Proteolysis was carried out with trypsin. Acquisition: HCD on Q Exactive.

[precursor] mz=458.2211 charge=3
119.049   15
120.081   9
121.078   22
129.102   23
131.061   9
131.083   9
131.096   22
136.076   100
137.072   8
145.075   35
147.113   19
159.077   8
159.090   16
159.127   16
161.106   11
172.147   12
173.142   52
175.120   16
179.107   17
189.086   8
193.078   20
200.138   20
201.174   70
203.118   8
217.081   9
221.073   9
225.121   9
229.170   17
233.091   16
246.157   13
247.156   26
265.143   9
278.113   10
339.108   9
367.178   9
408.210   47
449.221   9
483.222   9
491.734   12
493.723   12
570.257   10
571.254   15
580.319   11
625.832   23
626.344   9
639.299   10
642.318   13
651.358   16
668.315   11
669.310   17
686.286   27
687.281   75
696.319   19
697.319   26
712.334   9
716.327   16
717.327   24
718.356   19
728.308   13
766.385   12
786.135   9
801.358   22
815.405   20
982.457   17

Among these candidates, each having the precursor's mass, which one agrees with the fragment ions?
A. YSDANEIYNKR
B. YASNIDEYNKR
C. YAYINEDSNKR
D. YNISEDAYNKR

D, which is YNISEDAYNKR.

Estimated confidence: confident, 99%
Peak annotations:
136.076 imm. Y
175.120 y1
278.113 b2
483.222 y8-NH3++
491.734 y8++
580.319 y4
651.358 y5
766.385 y6
982.457 y8